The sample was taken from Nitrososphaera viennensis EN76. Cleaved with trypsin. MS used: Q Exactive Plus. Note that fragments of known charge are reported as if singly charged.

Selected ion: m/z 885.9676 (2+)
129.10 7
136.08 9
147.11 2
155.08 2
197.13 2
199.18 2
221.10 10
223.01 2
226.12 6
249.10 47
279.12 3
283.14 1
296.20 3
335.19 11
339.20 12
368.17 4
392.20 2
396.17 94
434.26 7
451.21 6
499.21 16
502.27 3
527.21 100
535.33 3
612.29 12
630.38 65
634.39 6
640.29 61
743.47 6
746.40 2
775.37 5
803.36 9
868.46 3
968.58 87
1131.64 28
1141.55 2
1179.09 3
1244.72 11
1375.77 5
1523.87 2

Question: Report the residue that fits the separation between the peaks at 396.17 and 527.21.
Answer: The distance between the peaks is 131.04, which fits the residue mass of methionine (M), 131.04.

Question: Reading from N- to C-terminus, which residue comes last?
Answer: Lysine [K].

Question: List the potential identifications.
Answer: (pyro)-QHFMLYPQIPVVSTK [almost certain, 99%]

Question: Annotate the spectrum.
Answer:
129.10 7 y1-H2O
136.08 9 Imm-Y
147.11 2 y1
155.08 2 n/a
197.13 2 int. PV
199.18 2 n/a
221.10 10 a2
223.01 2 n/a
226.12 6 int. PQ
249.10 47 b2
279.12 3 int. FM
283.14 1 n/a
296.20 3 int. PVV
335.19 11 y3
339.20 12 int. PQI
368.17 4 a3
392.20 2 int. FML
396.17 94 b3
434.26 7 y4
451.21 6 n/a
499.21 16 a4
502.27 3 n/a
527.21 100 b4
535.33 3 int. PQIPV
612.29 12 a5
630.38 65 y6
634.39 6 int. PQIPVV
640.29 61 b5
743.47 6 y7
746.40 2 n/a
775.37 5 n/a
803.36 9 b6
868.46 3 n/a
968.58 87 y9
1131.64 28 y10
1141.55 2 b9
1179.09 3 n/a
1244.72 11 y11
1375.77 5 y12
1523.87 2 n/a

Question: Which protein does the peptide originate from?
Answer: DNA-directed RNA polymerase subunit beta (rpoB, A0A060HG39), residues 655 to 669.

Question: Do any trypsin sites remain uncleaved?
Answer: There are none.